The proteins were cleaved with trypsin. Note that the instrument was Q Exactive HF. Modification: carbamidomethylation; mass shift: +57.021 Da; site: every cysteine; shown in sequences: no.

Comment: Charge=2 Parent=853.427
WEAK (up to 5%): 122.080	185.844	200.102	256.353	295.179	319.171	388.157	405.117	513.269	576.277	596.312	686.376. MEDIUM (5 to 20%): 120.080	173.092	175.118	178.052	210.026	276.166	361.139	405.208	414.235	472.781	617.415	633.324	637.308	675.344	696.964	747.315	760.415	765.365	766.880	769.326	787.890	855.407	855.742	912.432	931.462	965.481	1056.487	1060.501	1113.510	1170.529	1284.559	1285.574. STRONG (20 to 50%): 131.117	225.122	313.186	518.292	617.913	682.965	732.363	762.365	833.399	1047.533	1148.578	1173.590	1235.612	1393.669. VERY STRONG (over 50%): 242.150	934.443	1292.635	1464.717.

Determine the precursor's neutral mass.
1704.839 Da, the result of (m/z minus 1.00728) times 2.

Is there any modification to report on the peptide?
No, none to report.

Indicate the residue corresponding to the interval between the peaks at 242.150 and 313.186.
They sit 71.036 apart, and that matches alanine (A) (residue mass 71.037).

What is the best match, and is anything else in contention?
LQATGSTLTAEDLETR
Reliability: 90%

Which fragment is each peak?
{"b2": 242.15, "y14": 1464.72, "y8": 934.44, "y12": 1292.64, "y13": 1393.67, "b3": 313.19, "y9": 1047.53, "y10": 1148.58, "y7": 833.40, "y6": 762.37, "y11": 1235.61, "b2-17": 225.12, "y4": 518.29, "y2": 276.17, "y5": 633.32, "y1": 175.12, "y3": 405.21, "b4": 414.24, "y15-18^2": 787.89, "int AT": 173.09, "int QA": 200.10, "b3-18": 295.18}